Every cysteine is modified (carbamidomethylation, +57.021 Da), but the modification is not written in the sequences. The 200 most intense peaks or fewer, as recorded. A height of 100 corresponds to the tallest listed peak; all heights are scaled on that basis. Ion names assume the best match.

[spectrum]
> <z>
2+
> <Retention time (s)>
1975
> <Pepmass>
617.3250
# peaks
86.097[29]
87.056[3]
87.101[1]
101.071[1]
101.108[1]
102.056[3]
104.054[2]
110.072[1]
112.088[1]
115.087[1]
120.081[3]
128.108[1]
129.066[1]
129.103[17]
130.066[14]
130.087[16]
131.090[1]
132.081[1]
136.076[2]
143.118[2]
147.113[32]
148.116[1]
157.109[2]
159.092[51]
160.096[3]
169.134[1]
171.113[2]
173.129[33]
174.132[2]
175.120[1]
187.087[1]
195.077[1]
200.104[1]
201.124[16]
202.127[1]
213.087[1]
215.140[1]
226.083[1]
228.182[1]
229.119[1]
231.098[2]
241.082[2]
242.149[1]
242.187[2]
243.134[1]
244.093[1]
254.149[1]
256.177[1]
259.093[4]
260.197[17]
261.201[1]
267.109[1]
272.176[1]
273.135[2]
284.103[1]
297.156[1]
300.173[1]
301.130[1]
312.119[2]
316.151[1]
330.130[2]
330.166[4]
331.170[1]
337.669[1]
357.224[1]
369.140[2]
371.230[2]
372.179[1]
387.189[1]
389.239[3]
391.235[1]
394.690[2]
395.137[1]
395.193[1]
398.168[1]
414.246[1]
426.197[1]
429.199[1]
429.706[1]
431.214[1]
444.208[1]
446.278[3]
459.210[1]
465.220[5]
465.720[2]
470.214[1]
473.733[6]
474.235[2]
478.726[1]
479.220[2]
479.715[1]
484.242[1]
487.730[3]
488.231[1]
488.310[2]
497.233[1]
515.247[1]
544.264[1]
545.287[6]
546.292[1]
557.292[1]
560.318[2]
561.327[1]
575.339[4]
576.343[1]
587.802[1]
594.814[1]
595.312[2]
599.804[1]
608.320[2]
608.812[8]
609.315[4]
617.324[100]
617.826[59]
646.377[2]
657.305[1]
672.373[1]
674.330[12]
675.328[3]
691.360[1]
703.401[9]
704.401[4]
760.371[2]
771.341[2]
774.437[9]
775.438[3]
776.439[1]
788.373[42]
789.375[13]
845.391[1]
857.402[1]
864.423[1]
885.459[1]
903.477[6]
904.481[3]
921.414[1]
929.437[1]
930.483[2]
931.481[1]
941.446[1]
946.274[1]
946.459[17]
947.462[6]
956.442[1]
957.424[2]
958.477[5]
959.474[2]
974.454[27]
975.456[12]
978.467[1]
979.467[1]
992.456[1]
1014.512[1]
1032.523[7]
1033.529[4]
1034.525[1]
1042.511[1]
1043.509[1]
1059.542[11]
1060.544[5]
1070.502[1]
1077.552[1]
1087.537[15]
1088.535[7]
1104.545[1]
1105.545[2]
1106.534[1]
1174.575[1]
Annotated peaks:
y1+ +K 147.113
y2+ +L 260.197
y3+ +W 446.278
y4+ +N 560.318
y8+ 978.467
b2+ +RV 256.177
b3+ +T 357.224
b4+ +G 414.246
b5+ +M 545.287
b6+ +E 674.330
b6++ 337.669
b7+ +N 788.373
b7++ 394.690
b8+ +W 974.454
b8++ 487.730
b9+ +L 1087.537
y1-H2O+ 129.103
y1-NH3+ 130.087
y2-H2O+ 242.187
b6-NH3+ 657.305
b7-NH3+ 771.341
b8-H2O+ 956.442
b8-NH3+ 957.424
b8-H2O++ 478.726
b8-NH3++ 479.220
b9-NH3+ 1070.502
a2+ 228.182
a7+ 760.371
a8+ 946.459
a9+ 1059.542
p-H2O++ 608.320
p-NH3++ 608.812
p++ 617.324
int(EN-H2O) 226.083
int(EN) 244.093
int(WL-CO) 272.176
int(NW-CO) 273.135
int(WL) 300.173
int(NW) 301.130
Imm-L/I 86.097
Imm-N 87.056
Imm-K 101.108
Imm-E 102.056
Imm-M 104.054
Imm-R-NH3 112.088
Imm-W 159.092
Imm-L/I M+1 87.101
y1-NH3+ M+1 131.090
y1+ M+1 148.116
Imm-W M+1 160.096
y2+ M+1 261.201
b7++ M+1 395.193
b8-NH3++ M+1 479.715
b8++ M+1 488.231
b5+ M+1 546.292
y4+ M+1 561.327
p-NH3++ M+1 609.315
p++ M+1 617.826
b6+ M+1 675.328
b7+ M+1 789.375
a8+ M+1 947.462
b8+ M+1 975.456
y8+ M+1 979.467
a9+ M+1 1060.544
b9+ M+1 1088.535
Ranking:
1. RVTGMENWLK [99%]
Calculated mass: 1232.6336 Da | Error: +1.5 ppm | Matched intensity: 72% | Cleavages seen: 8 of 9 | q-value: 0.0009 | From protein: Aconitate hydratase B (acnB, A0A6L9JHQ3) | Position in protein: 644-653 | Neutral mass: 1232.635 Da | Residues whose order the peaks leave open: R1-V2
Further peaks fit a co-eluting peptide: SLEEAGASVEIK/2 at m/z 616.82, with b2+ 201.124, b3+ 330.166, y3+ 389.239, b4+ 459.210, y4+ 488.310, y5+ 575.339, y6+ 646.377, y7+ 703.401, y8+ 774.437, y9+ 903.477, y10+ 1032.523

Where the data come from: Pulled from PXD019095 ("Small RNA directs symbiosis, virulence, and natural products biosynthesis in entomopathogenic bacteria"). The specimen is from Photorhabdus laumondii. Cleaved with trypsin. Note that the instrument was Q Exactive.